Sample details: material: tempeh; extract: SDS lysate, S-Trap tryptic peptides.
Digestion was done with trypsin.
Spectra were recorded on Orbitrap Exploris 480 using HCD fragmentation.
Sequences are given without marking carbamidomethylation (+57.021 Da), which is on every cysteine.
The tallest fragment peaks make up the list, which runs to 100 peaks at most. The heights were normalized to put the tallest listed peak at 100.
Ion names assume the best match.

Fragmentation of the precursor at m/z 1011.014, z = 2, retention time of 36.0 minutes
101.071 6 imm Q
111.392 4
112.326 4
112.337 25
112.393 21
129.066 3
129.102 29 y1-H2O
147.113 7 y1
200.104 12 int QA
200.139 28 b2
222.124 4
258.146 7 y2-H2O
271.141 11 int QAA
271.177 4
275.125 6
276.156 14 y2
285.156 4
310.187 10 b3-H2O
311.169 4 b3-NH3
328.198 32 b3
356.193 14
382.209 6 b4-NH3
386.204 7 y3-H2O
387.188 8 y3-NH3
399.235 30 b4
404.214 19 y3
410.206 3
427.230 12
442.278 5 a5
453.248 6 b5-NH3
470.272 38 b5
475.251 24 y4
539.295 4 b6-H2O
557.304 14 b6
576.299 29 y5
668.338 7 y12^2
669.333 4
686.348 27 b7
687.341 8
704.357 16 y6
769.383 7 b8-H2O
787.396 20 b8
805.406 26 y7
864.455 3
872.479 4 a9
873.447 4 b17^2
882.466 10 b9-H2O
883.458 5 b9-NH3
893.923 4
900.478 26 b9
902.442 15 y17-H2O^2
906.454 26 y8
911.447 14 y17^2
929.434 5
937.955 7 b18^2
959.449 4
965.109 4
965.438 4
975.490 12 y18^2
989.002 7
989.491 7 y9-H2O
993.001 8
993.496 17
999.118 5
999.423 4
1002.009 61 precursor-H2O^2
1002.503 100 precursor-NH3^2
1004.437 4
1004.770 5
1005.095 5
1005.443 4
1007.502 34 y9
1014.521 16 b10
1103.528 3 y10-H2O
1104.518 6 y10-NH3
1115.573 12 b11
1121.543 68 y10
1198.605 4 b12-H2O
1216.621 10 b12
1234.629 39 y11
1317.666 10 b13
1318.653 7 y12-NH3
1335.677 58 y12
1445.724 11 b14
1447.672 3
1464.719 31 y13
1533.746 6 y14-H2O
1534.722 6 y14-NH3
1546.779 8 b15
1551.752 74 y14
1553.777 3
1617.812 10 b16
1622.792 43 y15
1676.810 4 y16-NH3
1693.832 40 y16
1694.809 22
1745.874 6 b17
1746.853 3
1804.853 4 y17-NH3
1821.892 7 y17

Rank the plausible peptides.
AKQAASETLNTTTQTAQEK [very strong, 99%]